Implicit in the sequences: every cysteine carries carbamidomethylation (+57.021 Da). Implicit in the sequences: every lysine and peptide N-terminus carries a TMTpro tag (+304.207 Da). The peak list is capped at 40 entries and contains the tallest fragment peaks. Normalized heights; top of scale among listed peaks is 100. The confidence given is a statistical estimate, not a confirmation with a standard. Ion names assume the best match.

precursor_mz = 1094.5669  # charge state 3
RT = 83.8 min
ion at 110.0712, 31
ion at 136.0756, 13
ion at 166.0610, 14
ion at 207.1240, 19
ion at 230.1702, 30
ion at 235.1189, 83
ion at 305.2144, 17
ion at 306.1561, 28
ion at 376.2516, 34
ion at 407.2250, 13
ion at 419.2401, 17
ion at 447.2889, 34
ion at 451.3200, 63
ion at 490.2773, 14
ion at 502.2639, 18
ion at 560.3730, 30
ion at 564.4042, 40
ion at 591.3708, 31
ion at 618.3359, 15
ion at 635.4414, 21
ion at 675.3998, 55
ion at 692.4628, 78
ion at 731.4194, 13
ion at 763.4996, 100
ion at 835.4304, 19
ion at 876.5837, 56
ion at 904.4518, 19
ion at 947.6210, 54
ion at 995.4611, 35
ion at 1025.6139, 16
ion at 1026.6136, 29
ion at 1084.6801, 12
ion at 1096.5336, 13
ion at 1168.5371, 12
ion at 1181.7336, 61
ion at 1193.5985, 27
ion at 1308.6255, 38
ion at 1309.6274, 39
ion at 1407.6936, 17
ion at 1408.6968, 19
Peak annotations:
* 763.4996 = y5
* 235.1189 = internal PH
* 692.4628 = y4
* 451.3200 = y1
* 1181.7336 = y9
* 876.5837 = y6
* 675.3998 = b4
* 947.6210 = y7
* 564.4042 = y2
* 1309.6274 = b9 iso1
* 1308.6255 = b9
* 995.4611 = b6
* 376.2516 = b1
* 447.2889 = b2
* 110.0712 = immonium H
* 591.3708 = y9++
* 560.3730 = b3
* 306.1561 = internal PHA
* 1193.5985 = b8
* 635.4414 = y3
* 835.4304 = b5
* 207.1240 = internal PH-CO
* 1408.6968 = b10 iso1
* 305.2144 = tag ion
* 1407.6936 = b10
* 419.2401 = internal PHAI
* 490.2773 = internal PHAIA
* 136.0756 = immonium Y
* 1084.6801 = y8
Assignment: AALDCCVVDVQEYSADPHAIAGALK
Probability: 0.99
Other possibilities: none close
Modified residues: only the fixed ones | Formula: C130[13C]14H231N33[15N]4O45S2 | Calculated monoisotopic mass: 3280.6717 Da | Bond coverage: 18 of 24 | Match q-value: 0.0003 | Measured neutral mass: 3280.679 Da | Order taken from the database: Q11-D16

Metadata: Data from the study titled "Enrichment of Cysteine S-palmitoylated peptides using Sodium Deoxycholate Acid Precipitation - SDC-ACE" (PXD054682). The study's record names Acyrthosiphon pisum and Mus musculus. Experimental condition: material: tissue membrane protein fraction (pooled TMT mix of six tissues); tmt channels: kidney, heart, brain, liver, brown adipose tissue, white adipose tissue (2 replicates each), tissue mixture; extract: SDC-ACE enriched de-palmitoylated peptides; method: TMTpro labelling, high pH RP fractionation, Orbitrap Exploris 480, HCD; fraction: high pH fraction 05. Protein digestion was performed with trypsin. The peptide ions were fragmented by HCD.